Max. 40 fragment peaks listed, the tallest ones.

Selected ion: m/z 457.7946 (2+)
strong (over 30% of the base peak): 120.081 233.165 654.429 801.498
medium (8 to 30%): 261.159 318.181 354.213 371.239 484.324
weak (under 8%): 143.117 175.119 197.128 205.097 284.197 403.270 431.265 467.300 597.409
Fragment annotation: 175.119: y1 | 371.239: y3 | 484.324: y4 | 597.409: y5 | 654.429: y6 | 801.498: y7 | 261.159: b2 | 318.181: b3 | 431.265: b4 | 354.213: y3-NH3 | 467.300: y4-NH3 | 233.165: a2 | 403.270: a4 | 197.128: internal PV | 205.097: internal FG | 284.197: internal GLL | 120.081: imm. F
Putative peptide: IFGLLPVR
Confidence: very high
Modifications: none; Error: -0.3 ppm; Matched intensity: 100%; Backbone bonds with an ion: 6 of 7; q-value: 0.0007

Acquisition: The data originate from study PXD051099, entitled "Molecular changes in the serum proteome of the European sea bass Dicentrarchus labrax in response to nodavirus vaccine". The biological source of the sample is Dicentrarchus labrax. The study characterises the serum proteome of European sea bass by shotgun proteomics and compares serum from fish vaccinated against red-spotted grouper nervous necrosis nodavirus (RGNNV) with serum from unvaccinated fish. Sample conditions: material: blood serum. The digestion used trypsin. Spectra from Orbitrap Exploris 480.